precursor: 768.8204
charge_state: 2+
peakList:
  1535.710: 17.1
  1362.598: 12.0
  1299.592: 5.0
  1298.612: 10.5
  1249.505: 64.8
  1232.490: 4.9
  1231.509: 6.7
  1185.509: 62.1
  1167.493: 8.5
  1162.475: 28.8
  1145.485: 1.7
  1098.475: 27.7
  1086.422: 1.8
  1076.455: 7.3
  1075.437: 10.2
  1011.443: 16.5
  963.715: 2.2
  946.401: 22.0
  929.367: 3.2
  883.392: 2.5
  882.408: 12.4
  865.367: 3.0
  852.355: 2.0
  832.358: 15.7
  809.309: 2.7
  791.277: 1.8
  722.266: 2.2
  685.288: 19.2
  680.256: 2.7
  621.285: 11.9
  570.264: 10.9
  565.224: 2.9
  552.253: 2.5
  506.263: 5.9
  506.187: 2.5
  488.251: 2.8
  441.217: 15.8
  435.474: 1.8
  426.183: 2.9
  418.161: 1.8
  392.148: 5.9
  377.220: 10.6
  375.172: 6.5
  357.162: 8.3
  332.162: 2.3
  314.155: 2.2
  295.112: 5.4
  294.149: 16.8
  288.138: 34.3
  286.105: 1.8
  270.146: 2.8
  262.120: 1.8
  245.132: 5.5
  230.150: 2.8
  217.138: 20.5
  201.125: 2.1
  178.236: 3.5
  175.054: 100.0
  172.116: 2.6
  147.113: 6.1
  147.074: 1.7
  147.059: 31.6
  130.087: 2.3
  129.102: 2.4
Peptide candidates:
1. [Carbamyl]-MISSENFDEFM[Oxidation]K (confidence 85%)
2. other (confidence 15%)
Elemental formula: C65H97N15O24S2
Precursor error: -0.6 ppm
Intensity explained: 83%
Bonds covered: 11 of 11
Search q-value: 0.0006
Measured neutral mass: 1535.626 Da
Residues the ladder does not order: none
Interpreted peaks:
175.054,b1
1249.505,y10
1185.509,y10-64
288.138,b2
147.059,a1
1162.475,y9
1098.475,y9-64
946.401,y7
685.288,y5
294.149,y2
1011.443,y8-64
441.217,y3
832.358,y6
882.408,y7-64
1362.598,y11
621.285,y5-64
570.264,y4
377.220,y3-64
1075.437,y8
357.162,b3-18
1231.509,y10-18
375.172,b3
147.113,y1
506.263,y4-64
392.148,int(FDE)
295.112,int(FM[Oxidation])
1232.490,y10-17
929.367,y7-17
230.150,y2-64
552.253,y4-18
506.187,int(ENFD)
129.102,y1-18
130.087,y1-17
201.125,int(IS)
852.355,b7
418.161,int(SSEN)
262.120,int(NF)

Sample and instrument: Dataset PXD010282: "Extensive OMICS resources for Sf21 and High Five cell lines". Organisms in this study: Spodoptera frugiperda and Trichoplusia ni. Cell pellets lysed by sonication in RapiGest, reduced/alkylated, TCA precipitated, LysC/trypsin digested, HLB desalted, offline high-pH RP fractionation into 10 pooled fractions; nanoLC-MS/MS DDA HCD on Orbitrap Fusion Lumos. Conditions of this sample: strain: High Five; material: cells; extract: tryptic peptides, high pH reversed-phase prefractionated; method: MaxQuant Andromeda peak list, HCD FTMS. The protease here was trypsin. Note that fragments of known charge are reported as if singly charged.